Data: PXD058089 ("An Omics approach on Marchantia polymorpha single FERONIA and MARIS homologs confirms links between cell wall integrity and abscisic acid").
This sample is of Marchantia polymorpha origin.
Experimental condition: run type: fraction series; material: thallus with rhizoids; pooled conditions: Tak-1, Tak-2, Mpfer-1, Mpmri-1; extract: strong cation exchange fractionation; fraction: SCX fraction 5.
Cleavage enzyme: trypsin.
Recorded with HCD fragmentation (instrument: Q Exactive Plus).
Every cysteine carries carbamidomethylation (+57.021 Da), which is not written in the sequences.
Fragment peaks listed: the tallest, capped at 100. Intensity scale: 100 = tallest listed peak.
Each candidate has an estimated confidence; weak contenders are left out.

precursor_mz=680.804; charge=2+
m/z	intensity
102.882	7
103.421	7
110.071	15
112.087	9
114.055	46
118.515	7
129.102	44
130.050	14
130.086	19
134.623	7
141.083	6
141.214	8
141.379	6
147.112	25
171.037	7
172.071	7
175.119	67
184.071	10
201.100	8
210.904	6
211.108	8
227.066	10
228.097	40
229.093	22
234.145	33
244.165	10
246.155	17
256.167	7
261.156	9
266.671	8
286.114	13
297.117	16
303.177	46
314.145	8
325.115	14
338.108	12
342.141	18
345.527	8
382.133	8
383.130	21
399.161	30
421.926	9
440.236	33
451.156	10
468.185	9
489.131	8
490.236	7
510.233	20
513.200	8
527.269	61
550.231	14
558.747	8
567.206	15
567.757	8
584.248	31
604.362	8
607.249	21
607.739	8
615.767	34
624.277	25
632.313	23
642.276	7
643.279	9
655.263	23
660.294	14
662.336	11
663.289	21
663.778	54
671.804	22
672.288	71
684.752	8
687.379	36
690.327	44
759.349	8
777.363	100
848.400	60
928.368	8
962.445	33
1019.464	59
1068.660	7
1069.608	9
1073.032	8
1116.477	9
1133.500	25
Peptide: (ac)-ANNGNASYSHQR
Confidence in the match: 99%
PTMs: acetylation on the N-terminus
Elemental formula: C54H81N21O21
Calculated mass: 1359.5916 Da
Bonds covered: 11 of 11
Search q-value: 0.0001
Protein: Chalcone synthase (AXG93_1881s1460, A0A176W4B0)
Organism: Marchantia polymorpha
Assigned peaks:
* 175.119 = y1
* 303.177 = y2
* 440.236 = y3
* 527.269 = y4
* 690.327 = y5
* 777.363 = y6
* 848.400 = y7
* 962.445 = y8
* 1019.464 = y9
* 510.233 = y9++
* 1133.500 = y10
* 624.277 = y11++
* 114.055 = b1
* 228.097 = b2
* 342.141 = b3
* 399.161 = b4
* 513.200 = b5
* 759.349 = y6-H2O
* 1116.477 = y10-NH3
* 558.747 = y10-NH3++
* 615.767 = y11-NH3++
* 325.115 = b3-NH3
* 382.133 = b4-NH3
* 314.145 = a3
* 672.288 = precursor-NH3++
* 172.071 = int NG
* 201.100 = int NN-CO
* 229.093 = int NN
* 286.114 = int NNG
* 110.071 = imm. H
* 112.087 = imm. R-NH3